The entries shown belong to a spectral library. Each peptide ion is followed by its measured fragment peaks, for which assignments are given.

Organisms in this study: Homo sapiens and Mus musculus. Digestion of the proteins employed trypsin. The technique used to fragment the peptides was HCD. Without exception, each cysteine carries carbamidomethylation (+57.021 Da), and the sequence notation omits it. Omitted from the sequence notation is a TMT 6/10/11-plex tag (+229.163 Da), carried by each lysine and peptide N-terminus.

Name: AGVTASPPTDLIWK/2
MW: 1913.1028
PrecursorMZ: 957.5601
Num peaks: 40
159.090 7 W immonium
178.302 7
230.145 8
230.169 100 whole tag
248.180 10
273.212 9 a1
301.206 16 b1
358.227 23 b2
376.275 47 y1
411.186 23 PPTD internal
429.302 26 a3
457.297 32 b3
473.326 27
496.278 7
524.268 14 PPTDL internal
558.344 27 b4
562.353 55 y2
599.853 16 y8^2
601.381 11 a5
604.355 7
609.360 7
629.380 45 b5
637.351 11 PPTDLI internal
675.438 14 y3
688.413 20 a6
698.406 13 b6-H2O
701.437 12
716.412 65 b6
788.520 18 y4
795.428 6
844.471 7
1101.646 14 y7
1126.591 15 b10
1198.697 40 y8
1199.717 6
1239.671 10 b11
1285.722 9 y9
1352.715 8
1739.872 7
1756.928 12
Probability: 99%

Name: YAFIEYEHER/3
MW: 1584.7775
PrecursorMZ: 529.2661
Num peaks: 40
110.071 7 H immonium
120.080 21 F immonium
136.075 24 Y immonium
175.118 20 y1
221.113 9 y3^2
230.170 9 whole tag
247.107 3
249.098 4 EH-H2O internal
265.117 5
267.108 8 EH internal
276.629 4 y4-H2O^2
304.161 10 y2
365.238 4 a1
367.166 6 y5^2
393.233 19 b1
404.281 2
416.234 18
422.682 5 y6-H2O^2
424.193 6 y3-NH3
430.171 3 YEH internal
436.275 8 a2
441.220 30 y3
464.271 71 b2
501.325 3
552.252 6 y4-H2O
553.242 3 y4-NH3
570.263 27 y4
583.344 18 a3
611.250 2
611.339 100 b3
696.428 4 a4
716.302 3 y5-NH3
724.422 25 b4
733.326 41 y5
825.466 4 a5
844.358 13 y6-H2O
853.464 19 b5
862.368 36 y6
975.448 5 y7
1016.524 2 b6
Probability: 99%